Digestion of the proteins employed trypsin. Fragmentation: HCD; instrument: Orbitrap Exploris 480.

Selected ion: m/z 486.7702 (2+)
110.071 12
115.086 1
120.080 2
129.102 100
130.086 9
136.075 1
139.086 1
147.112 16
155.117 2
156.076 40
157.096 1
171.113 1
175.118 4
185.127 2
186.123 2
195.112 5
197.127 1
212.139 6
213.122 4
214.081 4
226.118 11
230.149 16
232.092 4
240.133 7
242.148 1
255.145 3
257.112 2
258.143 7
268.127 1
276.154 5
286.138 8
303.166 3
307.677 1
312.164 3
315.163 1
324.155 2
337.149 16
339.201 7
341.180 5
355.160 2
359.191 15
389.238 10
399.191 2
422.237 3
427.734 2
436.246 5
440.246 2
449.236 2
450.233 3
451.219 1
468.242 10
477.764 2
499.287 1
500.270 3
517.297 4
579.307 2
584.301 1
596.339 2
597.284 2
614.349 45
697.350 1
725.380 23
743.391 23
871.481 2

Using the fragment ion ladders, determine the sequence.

Converting the precursor at m/z 486.7702 (2+) to neutral mass gives 971.526 Da.

y ladder, starting at 19.018 for water plus a proton, read from the C-terminus:
y1 147.112: +128.094 = K
y2 276.154: +129.042 = E
y3 389.238: +113.084 = L/I
y4 517.297: +128.059 = Q
y5 614.349: +97.052 = P
y6 743.391: +129.042 = E
y7 871.481: +128.090 = K
From the last y ion to the whole peptide (MH+): 101.05 = T

From a start of one proton (1.007), the b ions read from the N-terminal end:
b2 230.149: +229.142 = possibly K + T
b3 359.191: +129.042 = E
b5 584.301: +225.110 = possibly P + Q
From the end of the b ladder to the whole peptide (MH+, less water): 370.22 = a gap, not read here

Peptide match TKEPQLEK; calc. mass 971.529 Da. Telling L from I takes more than these masses.

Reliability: very strong, 99%
Interpreted peaks: y1-H2O (129.102) | y1-NH3 (130.086) | y1 (147.112) | b2-H2O (212.139) | b2-NH3 (213.122) | internal PQ (226.118) | b2 (230.149) | internal QL (242.148) | y2-H2O (258.143) | y2 (276.154) | y5++ (307.677) | internal EPQ-H2O (337.149) | internal PQL (339.201) | b3-H2O (341.180) | internal EPQ (355.160) | b3 (359.191) | y3 (389.238) | y7-NH3++ (427.734) | y7++ (436.246) | internal EPQL (468.242) | precursor-H2O++ (477.764) | y4-H2O (499.287) | y4-NH3 (500.270) | y4 (517.297) | b5 (584.301) | y5-H2O (596.339) | y5 (614.349) | y6-H2O (725.380) | y6 (743.391) | y7 (871.481)